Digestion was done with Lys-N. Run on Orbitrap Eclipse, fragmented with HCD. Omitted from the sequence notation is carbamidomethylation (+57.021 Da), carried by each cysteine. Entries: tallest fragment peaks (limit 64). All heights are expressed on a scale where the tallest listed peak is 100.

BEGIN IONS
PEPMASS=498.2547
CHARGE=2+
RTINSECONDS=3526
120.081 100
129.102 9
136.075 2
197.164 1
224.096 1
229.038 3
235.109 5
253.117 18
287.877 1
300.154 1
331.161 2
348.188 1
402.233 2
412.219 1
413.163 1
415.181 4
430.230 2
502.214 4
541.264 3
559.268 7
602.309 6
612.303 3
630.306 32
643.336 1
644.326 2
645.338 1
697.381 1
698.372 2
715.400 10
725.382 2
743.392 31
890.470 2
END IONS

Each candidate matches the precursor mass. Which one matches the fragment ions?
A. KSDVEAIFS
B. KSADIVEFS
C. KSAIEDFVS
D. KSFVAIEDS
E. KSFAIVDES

Choice A, KSDVEAIFS.

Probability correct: 0.99
Interpreted peaks:
120.081: imm. F
630.306: b6
743.392: b7
253.117: y2
715.400: a7
559.268: b5
602.309: a6
235.109: y2-H2O
415.181: internal-DVEA
612.303: b6-H2O
541.264: b5-H2O
430.230: b4
725.382: b7-H2O
402.233: a4
890.470: b8
331.161: b3
412.219: b4-H2O
300.154: internal-VEA
348.188: y3-H2O